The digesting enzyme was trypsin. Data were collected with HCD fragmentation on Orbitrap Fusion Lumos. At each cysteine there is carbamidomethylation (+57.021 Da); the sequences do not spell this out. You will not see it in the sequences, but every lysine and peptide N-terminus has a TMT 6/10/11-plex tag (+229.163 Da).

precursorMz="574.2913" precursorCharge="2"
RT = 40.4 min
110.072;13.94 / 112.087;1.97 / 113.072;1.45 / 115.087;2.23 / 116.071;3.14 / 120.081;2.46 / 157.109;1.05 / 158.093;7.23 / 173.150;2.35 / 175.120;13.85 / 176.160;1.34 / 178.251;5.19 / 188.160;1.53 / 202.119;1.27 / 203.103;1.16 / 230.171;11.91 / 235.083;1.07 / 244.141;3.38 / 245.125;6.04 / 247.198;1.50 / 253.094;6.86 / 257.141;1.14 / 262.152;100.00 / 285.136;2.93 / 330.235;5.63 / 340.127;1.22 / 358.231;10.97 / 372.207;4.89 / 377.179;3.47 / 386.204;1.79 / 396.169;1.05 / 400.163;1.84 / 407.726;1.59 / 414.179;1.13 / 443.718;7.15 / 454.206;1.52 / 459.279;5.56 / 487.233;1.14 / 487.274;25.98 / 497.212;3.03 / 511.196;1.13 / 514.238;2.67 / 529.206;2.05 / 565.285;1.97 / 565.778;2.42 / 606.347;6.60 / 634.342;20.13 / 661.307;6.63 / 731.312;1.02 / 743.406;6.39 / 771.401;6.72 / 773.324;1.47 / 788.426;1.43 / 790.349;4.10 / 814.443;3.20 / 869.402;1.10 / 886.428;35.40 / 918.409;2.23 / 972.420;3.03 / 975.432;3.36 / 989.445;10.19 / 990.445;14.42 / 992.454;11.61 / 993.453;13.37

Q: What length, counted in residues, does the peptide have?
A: A total of 7 residues.

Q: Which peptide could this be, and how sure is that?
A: QEFHDSR
Probability: 99%
Other candidates: none in contention

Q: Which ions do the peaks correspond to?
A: 110.072 -> immonium H; 112.087 -> immonium R-NH3; 120.081 -> immonium F; 157.109 -> y1-H2O; 158.093 -> y1-NH3; 175.120 -> y1; 230.171 -> whole tag; 244.141 -> y2-H2O; 245.125 -> y2-NH3; 253.094 -> internal HD; 257.141 -> internal FH-CO; 262.152 -> y2; 285.136 -> internal FH; 330.235 -> a1; 340.127 -> internal HDS; 358.231 -> b1; 377.179 -> y3; 386.204 -> b4++; 396.169 -> internal EFH-H2O; 400.163 -> internal FHD; 414.179 -> internal EFH; 443.718 -> b5++; 459.279 -> a2; 487.233 -> b6++; 487.274 -> b2; 497.212 -> y4-NH3; 514.238 -> y4; 529.206 -> internal EFHD; 565.285 -> prec-H2O++; 565.778 -> prec-NH3++; 606.347 -> a3; 634.342 -> b3; 661.307 -> y5; 743.406 -> a4; 771.401 -> b4; 773.324 -> y6-NH3; 790.349 -> y6; 869.402 -> b5-NH3; 886.428 -> b5

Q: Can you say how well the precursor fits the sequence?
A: From the calculated m/z, 574.2883, an error of +5.2 ppm follows.

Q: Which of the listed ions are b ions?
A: b1, b2, b3, b4, b5 and b6.

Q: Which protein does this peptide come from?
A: Uncharacterized protein (Dhaf_2923, B8FYM3), residues 197 to 203.

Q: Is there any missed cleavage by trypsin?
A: Count: 0.